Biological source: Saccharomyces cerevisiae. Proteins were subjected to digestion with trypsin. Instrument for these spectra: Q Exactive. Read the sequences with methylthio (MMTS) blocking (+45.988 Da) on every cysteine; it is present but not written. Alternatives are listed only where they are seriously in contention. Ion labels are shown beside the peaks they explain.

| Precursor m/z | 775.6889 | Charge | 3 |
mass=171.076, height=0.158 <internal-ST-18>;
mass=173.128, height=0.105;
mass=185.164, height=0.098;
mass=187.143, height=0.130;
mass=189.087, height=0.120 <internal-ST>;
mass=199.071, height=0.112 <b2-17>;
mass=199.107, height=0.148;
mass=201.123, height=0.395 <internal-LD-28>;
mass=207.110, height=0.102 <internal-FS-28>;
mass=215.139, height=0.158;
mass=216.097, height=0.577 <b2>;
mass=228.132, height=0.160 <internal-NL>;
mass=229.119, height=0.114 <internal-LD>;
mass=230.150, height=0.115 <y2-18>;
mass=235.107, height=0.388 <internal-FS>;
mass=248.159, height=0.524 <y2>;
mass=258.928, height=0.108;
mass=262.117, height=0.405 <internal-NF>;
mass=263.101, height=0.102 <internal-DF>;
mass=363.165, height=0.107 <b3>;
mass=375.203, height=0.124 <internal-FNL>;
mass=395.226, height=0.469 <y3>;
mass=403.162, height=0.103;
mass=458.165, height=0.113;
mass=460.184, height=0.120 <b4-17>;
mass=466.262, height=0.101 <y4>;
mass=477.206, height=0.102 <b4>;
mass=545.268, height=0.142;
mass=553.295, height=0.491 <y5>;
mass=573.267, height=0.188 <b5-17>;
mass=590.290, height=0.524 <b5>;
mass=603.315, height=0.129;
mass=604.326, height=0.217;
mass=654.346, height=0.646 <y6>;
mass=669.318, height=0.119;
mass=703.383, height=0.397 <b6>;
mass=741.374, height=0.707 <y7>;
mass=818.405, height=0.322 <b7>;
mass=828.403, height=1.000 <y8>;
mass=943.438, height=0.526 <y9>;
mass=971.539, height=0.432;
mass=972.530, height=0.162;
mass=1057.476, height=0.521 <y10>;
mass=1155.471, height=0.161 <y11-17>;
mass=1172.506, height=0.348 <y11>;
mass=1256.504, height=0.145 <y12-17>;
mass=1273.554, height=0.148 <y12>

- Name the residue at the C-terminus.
  It is lysine (K).

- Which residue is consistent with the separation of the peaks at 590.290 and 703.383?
  The distance between the peaks is 113.093, which fits the residue mass of leucine or isoleucine (L/I), 113.084.

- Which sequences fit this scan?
  TNFNLLDFSTDNDSSTSAFTK (0.99)

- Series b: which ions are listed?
  b2, b3, b4, b5, b6 and b7.

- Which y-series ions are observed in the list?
  y2, y3, y4, y5, y6, y7, y8, y9, y10, y11 and y12.

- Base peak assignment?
  The signal at m/z 828.403 corresponds to y8, namely the last 8 residues (SSTSAFTK), charge 1+.

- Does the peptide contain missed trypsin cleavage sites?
  Count: 0.